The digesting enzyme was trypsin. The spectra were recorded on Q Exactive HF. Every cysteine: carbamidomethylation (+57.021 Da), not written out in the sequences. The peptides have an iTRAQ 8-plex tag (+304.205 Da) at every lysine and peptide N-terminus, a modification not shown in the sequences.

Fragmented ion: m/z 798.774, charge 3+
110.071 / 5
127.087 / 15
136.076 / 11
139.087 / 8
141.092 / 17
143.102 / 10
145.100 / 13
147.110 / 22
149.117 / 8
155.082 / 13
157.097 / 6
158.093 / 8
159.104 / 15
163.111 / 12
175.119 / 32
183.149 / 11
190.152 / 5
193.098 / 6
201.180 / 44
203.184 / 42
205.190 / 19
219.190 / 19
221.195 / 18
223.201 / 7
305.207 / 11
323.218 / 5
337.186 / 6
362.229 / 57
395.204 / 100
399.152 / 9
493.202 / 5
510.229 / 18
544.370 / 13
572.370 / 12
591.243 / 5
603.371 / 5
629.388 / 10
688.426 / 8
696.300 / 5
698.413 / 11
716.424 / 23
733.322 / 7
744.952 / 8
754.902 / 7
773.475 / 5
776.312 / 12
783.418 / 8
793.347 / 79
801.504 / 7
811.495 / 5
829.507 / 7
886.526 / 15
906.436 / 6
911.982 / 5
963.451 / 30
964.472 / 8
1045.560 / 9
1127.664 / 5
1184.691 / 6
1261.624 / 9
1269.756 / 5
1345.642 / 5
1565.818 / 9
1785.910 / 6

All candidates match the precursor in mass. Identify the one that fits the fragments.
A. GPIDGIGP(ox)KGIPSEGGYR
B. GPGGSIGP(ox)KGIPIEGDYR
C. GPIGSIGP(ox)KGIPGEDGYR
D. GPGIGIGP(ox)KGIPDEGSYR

C, GPIGSIGP(ox)KGIPGEDGYR. Looking at matched b and y ions, we get 5 for A, 4 for B, 18 for C and 3 for D.

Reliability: fairly high, 90%
Peak identities: y1 +R = 175.12 | y3 +GY = 395.20 | y4 +D = 510.23 | y6 +GE = 696.30 | y7 +P = 793.35 | y8 +I = 906.44 | y9 +G = 963.45 | y11(2+) +P(ox)K = 754.90 | y12 +G = 1565.82 | y12(2+) = 783.42 | y15(2+) +GSI = 911.98 | b1 +G = 362.23 | b3 +PI = 572.37 | b4 +G = 629.39 | b5 +S = 716.42 | b6 +I = 829.51 | b7 +G = 886.53 | b10(2+) +P(ox)KG = 744.95 | y1-NH3 = 158.09 | y4-NH3 = 493.20 | y7-NH3 = 776.31 | b5-H2O = 698.41 | b6-H2O = 811.50 | a3 = 544.37 | a5 = 688.43 | int PG-CO = 127.09 | int PG = 155.08 | int PGED = 399.15 | int GP(ox)K = 603.37 | imm. Y = 136.08